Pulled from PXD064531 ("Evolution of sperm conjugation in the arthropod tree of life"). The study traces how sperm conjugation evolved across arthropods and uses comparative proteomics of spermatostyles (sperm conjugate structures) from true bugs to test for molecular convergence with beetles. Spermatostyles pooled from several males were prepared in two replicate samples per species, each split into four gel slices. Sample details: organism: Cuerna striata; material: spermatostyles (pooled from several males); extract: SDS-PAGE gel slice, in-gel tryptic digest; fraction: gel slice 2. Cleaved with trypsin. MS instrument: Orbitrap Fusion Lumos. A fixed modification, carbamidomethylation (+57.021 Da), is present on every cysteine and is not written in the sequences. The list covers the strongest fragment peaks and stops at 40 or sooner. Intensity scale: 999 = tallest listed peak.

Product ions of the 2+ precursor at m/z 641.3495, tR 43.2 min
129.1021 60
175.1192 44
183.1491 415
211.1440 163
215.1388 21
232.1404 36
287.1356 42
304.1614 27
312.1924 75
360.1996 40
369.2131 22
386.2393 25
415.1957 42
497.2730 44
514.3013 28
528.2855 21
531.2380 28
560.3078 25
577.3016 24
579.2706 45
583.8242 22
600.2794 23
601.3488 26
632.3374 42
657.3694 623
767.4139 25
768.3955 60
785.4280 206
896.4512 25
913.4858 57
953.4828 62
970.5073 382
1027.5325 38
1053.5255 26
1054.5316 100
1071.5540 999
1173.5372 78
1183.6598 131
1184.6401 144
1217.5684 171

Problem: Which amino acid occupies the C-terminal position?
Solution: It is arginine (R).

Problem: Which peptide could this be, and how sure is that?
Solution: PITGQQPSIQGR
Confidence: almost certain, 99%

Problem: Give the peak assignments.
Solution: 175.12 -> y1, 232.14 -> y2, 360.20 -> y3, 657.37 -> y6, 785.43 -> y7, 913.49 -> y8, 970.51 -> y9, 1071.55 -> y10, 1184.64 -> y11, 211.14 -> b2, 312.19 -> b3, 369.21 -> b4, 497.27 -> b5, 767.41 -> y7-18, 768.40 -> y7-17, 896.45 -> y8-17, 953.48 -> y9-17, 1054.53 -> y10-17, 583.82 -> y11-18^2+, 183.15 -> a2, 215.14 -> int. IT, 287.14 -> int. TGQ, 415.20 -> int. TGQQ

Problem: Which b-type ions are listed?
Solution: b2, b3, b4 and b5.

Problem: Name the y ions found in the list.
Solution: y1, y2, y3, y6, y7, y8, y9, y10 and y11.

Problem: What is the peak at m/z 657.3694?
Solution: m/z 657.3694 is due to y6, that is, the last 6 residues (PSIQGR), charge 1+.

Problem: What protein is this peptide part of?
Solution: RRM domain-containing protein (g.19686, A0A1B6EQV5, Cuerna arida), residues 482 to 493.